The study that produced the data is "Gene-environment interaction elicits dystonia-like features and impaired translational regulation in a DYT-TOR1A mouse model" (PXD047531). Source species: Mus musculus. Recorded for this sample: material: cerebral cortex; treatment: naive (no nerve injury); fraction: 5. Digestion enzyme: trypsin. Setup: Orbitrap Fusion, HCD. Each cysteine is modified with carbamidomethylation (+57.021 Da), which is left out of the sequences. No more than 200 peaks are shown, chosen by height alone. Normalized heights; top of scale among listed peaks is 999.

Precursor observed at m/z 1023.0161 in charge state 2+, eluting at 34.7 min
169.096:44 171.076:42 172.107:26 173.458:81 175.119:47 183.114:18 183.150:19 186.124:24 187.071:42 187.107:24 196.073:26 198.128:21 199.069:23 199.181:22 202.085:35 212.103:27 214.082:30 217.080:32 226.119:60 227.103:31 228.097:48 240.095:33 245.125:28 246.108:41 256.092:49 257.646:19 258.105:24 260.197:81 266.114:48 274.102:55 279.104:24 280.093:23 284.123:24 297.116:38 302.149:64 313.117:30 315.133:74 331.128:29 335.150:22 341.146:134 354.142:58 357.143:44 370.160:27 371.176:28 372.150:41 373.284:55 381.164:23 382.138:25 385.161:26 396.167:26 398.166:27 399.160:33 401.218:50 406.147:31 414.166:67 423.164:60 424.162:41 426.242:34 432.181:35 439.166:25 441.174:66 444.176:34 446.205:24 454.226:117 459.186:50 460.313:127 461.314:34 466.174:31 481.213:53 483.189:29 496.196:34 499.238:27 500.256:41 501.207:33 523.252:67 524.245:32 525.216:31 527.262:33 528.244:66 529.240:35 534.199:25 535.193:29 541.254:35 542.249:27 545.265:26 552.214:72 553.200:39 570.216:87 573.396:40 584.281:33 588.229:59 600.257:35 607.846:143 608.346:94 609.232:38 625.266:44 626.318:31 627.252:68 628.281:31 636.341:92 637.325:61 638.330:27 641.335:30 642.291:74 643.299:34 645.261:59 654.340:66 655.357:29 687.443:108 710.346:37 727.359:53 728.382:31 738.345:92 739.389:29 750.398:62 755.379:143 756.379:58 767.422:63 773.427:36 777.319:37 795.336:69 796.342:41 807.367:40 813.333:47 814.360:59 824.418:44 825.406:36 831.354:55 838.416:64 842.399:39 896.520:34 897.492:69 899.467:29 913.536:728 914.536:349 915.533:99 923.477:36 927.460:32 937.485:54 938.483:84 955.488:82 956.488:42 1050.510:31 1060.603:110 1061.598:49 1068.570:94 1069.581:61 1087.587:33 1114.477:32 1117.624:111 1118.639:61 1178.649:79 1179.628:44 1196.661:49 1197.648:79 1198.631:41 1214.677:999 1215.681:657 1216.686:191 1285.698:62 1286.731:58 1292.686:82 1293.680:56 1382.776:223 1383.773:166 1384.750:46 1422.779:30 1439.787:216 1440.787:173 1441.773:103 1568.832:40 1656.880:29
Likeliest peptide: GSSTGSEGPAPGFPENLSLLK, probability 0.95
Calculated mass: 2044.0113 Da
Precursor error: +3.1 ppm
Intensity explained: 55%
Bonds covered: 12 of 20
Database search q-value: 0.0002
Source protein: 2-aminoethanethiol dioxygenase (Ado, Q6PDY2)
Identified fragments: 260.197 = y2+ | 373.284 = y3+ | 460.313 = y4+ | 573.396 = y5+ | 687.443 = y6+ | 913.536 = y8+ | 1060.603 = y9+ | 1117.624 = y10+ | 1214.677 = y11+ | 607.846 = y11++ | 1382.776 = y13+ | 1439.787 = y14+ | 1568.832 = y15+ | 831.354 = b10+ | 896.520 = y8-NH3+ | 1196.661 = y11-H2O+ | 1197.648 = y11-NH3+ | 1422.779 = y14-NH3+ | 214.082 = b3-H2O+ | 315.133 = b4-H2O+ | 372.150 = b5-H2O+ | 459.186 = b6-H2O+ | 588.229 = b7-H2O+ | 813.333 = b10-H2O+ | 1114.477 = b13-H2O+ | 169.096 = internal-PA | 187.071 = internal-EG | 199.069 = internal-SE-H2O | 217.080 = internal-SE | 226.119 = internal-GPA | 227.103 = internal-PE | 228.097 = internal-STG-H2O | 246.108 = internal-STG | 256.092 = internal-GSE-H2O | 266.114 = internal-EGP-H2O | 274.102 = internal-GSE | 284.123 = internal-EGP | 302.149 = internal-PGF | 331.128 = internal-GSEG | 341.146 = internal-PEN | 454.226 = internal-PENL | 528.244 = internal-PGFPE | 642.291 = internal-PGFPEN | 461.314 = y4+ M+1 | 608.346 = y11++ M+1 | 643.299 = internal-PGFPEN M+1 | 914.536 = y8+ M+1 | 915.533 = y8+ M+2 | 1061.598 = y9+ M+1 | 1215.681 = y11+ M+1 | 1216.686 = y11+ M+2 | 1383.773 = y13+ M+1 | 1440.787 = y14+ M+1